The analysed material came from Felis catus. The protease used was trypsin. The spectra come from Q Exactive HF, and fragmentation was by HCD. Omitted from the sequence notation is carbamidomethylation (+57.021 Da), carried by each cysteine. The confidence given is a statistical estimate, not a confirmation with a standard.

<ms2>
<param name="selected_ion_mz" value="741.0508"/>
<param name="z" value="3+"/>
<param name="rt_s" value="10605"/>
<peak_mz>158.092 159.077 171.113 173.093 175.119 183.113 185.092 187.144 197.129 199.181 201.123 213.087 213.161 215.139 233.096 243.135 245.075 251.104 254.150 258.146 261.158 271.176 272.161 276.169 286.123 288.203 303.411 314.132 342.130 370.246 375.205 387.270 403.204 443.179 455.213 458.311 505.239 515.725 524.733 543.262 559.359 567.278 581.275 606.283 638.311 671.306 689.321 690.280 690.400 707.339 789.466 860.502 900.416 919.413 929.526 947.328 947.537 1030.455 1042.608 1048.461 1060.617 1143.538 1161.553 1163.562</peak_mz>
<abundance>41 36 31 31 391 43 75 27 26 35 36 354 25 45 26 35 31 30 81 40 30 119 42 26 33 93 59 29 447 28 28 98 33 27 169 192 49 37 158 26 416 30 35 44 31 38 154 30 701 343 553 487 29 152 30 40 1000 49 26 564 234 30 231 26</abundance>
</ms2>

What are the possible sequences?
GGFKDTTPDELLSAVMTAVLR (99%)

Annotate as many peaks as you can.
158.092 [y(1)-NH3+]; 159.077 [internal-SA]; 171.113 [internal-AV]; 173.093 [internal-TA]; 175.119 [y(1)+]; 183.113 [internal-LS-H2O]; 185.092 [internal-PD-CO]; 201.123 [internal-LS]; 213.087 [internal-PD]; 213.161 [internal-VL]; 215.139 [internal-EL-CO]; 233.096 [internal-MT]; 243.135 [internal-EL]; 245.075 [internal-DE]; 254.150 [internal-LSA-H2O]; 258.146 [internal-SAV]; 271.176 [y(2)-NH3+]; 272.161 [internal-LSA]; 276.169 [internal-FK]; 288.203 [y(2)+]; 342.130 [internal-PDE]; 370.246 [y(3)-NH3+]; 387.270 [y(3)+]; 403.204 [internal-AVMT]; 443.179 [internal-TPDE]; 455.213 [internal-PDEL]; 458.311 [y(4)+]; 505.239 [b(5)+]; 515.725 [b(10)-H2O++]; 524.733 [b(10)++]; 559.359 [y(5)+]; 581.275 [b(11)++]; 606.283 [b(6)+]; 689.321 [b(7)-H2O+]; 690.400 [y(6)+]; 707.339 [b(7)+]; 789.466 [y(7)+]; 860.502 [y(8)+]; 919.413 [b(9)+]; 929.526 [y(9)-H2O+]; 947.537 [y(9)+]; 1030.455 [b(10)-H2O+]; 1042.608 [y(10)-H2O+]; 1048.461 [b(10)+]; 1060.617 [y(10)+]; 1143.538 [b(11)-H2O+]; 1161.553 [b(11)+]

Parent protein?
acetyl-CoA C-acetyltransferase (ACAA1, A0ABI7WP29), residues 56 to 76.

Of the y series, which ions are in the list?
y1, y2, y3, y4, y5, y6, y7, y8, y9 and y10.

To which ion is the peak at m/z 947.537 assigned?
The peak at m/z 947.537 belongs to y(9)+, i.e. the last 9 residues (SAVMTAVLR), charge 1+.

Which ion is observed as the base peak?
m/z 947.537 is identified as y(9)+, representing the last 9 residues (SAVMTAVLR), charge 1+.